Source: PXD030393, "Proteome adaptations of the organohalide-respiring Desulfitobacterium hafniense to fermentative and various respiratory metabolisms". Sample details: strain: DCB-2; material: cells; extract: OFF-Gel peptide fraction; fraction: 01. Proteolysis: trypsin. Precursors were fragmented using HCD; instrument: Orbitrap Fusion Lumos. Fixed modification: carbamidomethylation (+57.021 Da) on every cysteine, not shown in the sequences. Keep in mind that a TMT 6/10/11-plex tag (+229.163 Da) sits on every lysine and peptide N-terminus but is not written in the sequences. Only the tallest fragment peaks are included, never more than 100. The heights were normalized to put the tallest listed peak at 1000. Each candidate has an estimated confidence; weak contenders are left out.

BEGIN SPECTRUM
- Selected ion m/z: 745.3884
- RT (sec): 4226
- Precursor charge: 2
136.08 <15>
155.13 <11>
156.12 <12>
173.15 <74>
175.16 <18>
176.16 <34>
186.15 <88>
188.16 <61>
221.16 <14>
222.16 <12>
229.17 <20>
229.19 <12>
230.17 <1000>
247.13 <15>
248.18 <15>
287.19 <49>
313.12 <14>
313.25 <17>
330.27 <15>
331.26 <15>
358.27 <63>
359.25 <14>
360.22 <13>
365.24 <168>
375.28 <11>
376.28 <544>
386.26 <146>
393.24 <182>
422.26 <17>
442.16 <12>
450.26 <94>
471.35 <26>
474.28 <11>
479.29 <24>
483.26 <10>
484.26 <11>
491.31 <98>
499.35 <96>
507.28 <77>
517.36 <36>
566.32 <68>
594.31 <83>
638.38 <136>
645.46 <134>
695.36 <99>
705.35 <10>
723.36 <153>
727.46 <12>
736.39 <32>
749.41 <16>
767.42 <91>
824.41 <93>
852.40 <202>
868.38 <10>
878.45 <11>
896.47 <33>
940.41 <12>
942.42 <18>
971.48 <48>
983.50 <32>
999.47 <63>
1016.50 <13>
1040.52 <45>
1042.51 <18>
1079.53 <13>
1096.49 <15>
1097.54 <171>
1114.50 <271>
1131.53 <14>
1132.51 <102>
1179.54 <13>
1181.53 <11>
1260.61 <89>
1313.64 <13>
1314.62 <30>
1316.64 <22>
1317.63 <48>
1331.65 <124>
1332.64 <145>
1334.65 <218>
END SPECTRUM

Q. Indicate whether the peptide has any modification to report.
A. No.

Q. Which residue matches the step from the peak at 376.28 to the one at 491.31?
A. The spacing comes out at 115.03. That corresponds to aspartate (D), residue mass 115.03.

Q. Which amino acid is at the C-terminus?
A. K = lysine.

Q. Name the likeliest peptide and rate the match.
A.
#1 YGGSEEFDK [very strong]

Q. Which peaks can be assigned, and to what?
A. immonium Y (136.08); tag ion (230.17); y1-H2O (358.27); y1-NH3 (359.25); a1 (365.24); y1 (376.28); b1 (393.24); a2 (422.26); b2 (450.26); y2-NH3 (474.28); a3 (479.29); y2 (491.31); b3 (507.28); a4 (566.32); b4 (594.31); y3 (638.38); a5 (695.36); b5-H2O (705.35); b5 (723.36); precursor-H2O++ (736.39); y4-H2O (749.41); y4 (767.42); a6 (824.41); b6 (852.40); y5-H2O (878.45); y5 (896.47); a7 (971.48); y6 (983.50); b7 (999.47); y7 (1040.52); y8-H2O (1079.53); b8-H2O (1096.49); y8 (1097.54); b8 (1114.50)